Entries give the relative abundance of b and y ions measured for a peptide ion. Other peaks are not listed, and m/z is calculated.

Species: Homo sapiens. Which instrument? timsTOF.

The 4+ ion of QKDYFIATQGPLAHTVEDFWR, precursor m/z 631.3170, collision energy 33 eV
257.161; I=82.4 b2 / 312.150; I=53.6 y4++
361.198; I=100.0 y2 / 372.188; I=98.4 b3
508.267; I=23.2 y3 / 535.251; I=56.8 b4
637.320; I=28.0 y10++ / 682.320; I=43.2 b5
685.846; I=63.2 y11++ / 714.357; I=66.4 y12++
752.336; I=36.0 y5 / 778.386; I=88.0 y13++
795.404; I=42.4 b6 / 828.910; I=98.4 y14++
851.405; I=58.4 y6 / 864.429; I=48.8 y15++
866.441; I=44.8 b7 / 950.484; I=29.6 b17++
952.452; I=36.0 y7 / 1089.511; I=76.8 y8
1160.548; I=53.6 y9 / 1197.598; I=36.0 y20++

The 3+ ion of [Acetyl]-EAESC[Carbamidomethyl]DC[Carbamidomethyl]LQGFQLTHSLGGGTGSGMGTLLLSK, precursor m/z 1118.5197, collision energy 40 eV
347.229; I=74.2 y3 / 460.313; I=16.6 y4
639.840; I=100.0 y14++ / 668.350; I=65.6 y15++
731.466; I=50.9 y7 / 734.230; I=53.4 b6
887.462; I=49.7 y19++ / 1006.560; I=44.8 y10
1007.344; I=17.8 b8 / 1008.033; I=71.1 y21++
1063.582; I=25.8 y11 / 1110.078; I=44.8 y23++
1135.403; I=22.7 b9 / 1145.989; I=85.3 b21++
1164.629; I=48.5 y12 / 1174.107; I=41.1 y24++
1174.500; I=55.2 b22++ / 1278.672; I=34.4 y14
1310.665; I=34.4 y26++ / 1335.694; I=16.0 y15
1368.178; I=63.8 y27++ / 1467.552; I=27.0 b12
1504.165; I=51.5 b29++ / 1556.231; I=25.8 y30++

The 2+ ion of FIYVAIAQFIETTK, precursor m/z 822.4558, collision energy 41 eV
248.160; I=14.3 y2 / 261.160; I=32.4 b2
349.208; I=21.6 y3 / 424.223; I=54.2 b3
478.251; I=25.0 y4 / 523.292; I=28.5 b4
591.335; I=13.1 y5 / 594.329; I=29.9 b5
707.413; I=10.6 b6 / 738.403; I=65.3 y6
778.450; I=17.7 b7 / 866.462; I=41.4 y7
906.508; I=10.6 b8 / 937.499; I=100.0 y8
1050.583; I=48.0 y9 / 1053.577; I=21.2 b9
1121.620; I=67.8 y10 / 1220.688; I=20.0 y11
1383.752; I=23.0 y12

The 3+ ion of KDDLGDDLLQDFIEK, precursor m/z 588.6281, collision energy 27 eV
359.156; I=30.4 b3 / 389.239; I=22.4 y3
390.200; I=52.0 y6++ / 436.703; I=31.2 b8++
446.742; I=60.4 y7++ / 472.240; I=29.2 b4
503.284; I=27.2 y8++ / 529.262; I=27.6 b5
536.308; I=34.8 y4 / 557.275; I=43.6 b10++
618.311; I=33.6 y10++ / 644.289; I=34.0 b6
651.335; I=87.6 y5 / 688.322; I=36.4 b12++
759.316; I=67.2 b7 / 779.393; I=62.8 y6
809.386; I=36.4 b14++ / 872.400; I=100.0 b8
892.477; I=19.2 y7 / 985.484; I=17.6 b9
1005.562; I=28.4 y8

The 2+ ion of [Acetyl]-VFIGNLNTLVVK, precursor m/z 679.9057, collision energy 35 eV
246.181; I=15.6 y2 / 289.155; I=100.0 b2
345.250; I=29.2 y3 / 402.239; I=26.7 b3
458.334; I=31.7 y4 / 459.260; I=34.0 b4
559.381; I=49.2 y5 / 573.303; I=75.2 b5
673.424; I=41.6 y6 / 686.387; I=30.5 b6
786.508; I=27.3 y7 / 900.551; I=70.5 y8
901.478; I=13.0 b8 / 957.573; I=92.7 y9
1014.562; I=18.1 b9 / 1070.657; I=82.5 y10
1217.725; I=31.4 y11

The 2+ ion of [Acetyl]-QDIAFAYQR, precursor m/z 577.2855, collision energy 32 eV
286.103; I=31.2 b2 / 303.178; I=20.3 y2
399.187; I=22.5 b3 / 466.241; I=61.4 y3
470.225; I=15.1 b4 / 537.278; I=33.5 y4
617.293; I=7.7 b5 / 684.346; I=86.8 y5
755.383; I=100.0 y6 / 868.468; I=23.9 y7
983.495; I=6.1 y8

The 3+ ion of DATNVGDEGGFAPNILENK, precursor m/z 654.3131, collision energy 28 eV
261.156; I=39.7 y2 / 402.162; I=39.7 b4
414.235; I=83.2 y7++ / 449.753; I=52.2 y8++
501.230; I=19.0 b5 / 503.282; I=73.9 y4
523.287; I=85.3 y9++ / 551.798; I=53.3 y10++
558.252; I=95.7 b6 / 616.366; I=39.1 y5
644.830; I=66.8 y12++ / 673.279; I=41.3 b7
730.409; I=36.4 y6 / 730.854; I=31.5 y14++
780.389; I=33.7 y15++ / 802.321; I=27.2 b8
827.462; I=100.0 y7 / 859.343; I=40.8 b9
898.499; I=36.4 y8 / 916.364; I=70.7 b10
1045.568; I=27.7 y9 / 1063.433; I=62.5 b11
1102.589; I=12.5 y10 / 1134.470; I=31.0 b12
1159.611; I=26.1 y11 / 1458.650; I=27.7 b15

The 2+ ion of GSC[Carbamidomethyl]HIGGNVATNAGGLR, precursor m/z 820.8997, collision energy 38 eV
442.150; I=66.7 b4 / 555.234; I=88.6 b5
587.326; I=60.5 y6 / 612.256; I=45.6 b6
783.320; I=34.2 b8 / 1029.544; I=100.0 y11
1086.565; I=72.8 y12 / 1199.649; I=62.3 y13
1336.708; I=67.5 y14

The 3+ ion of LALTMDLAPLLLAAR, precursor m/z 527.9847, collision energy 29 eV
317.193; I=64.7 y3 / 377.253; I=100.0 y7++
430.277; I=41.7 y4 / 530.301; I=70.5 b5
543.361; I=51.8 y5 / 645.328; I=33.8 b6
656.445; I=63.3 y6 / 753.498; I=49.6 y7
758.412; I=37.4 b7 / 824.535; I=51.8 y8
829.449; I=93.5 b8 / 926.502; I=26.6 b9
937.619; I=51.1 y9 / 1039.586; I=32.4 b10
1052.646; I=25.2 y10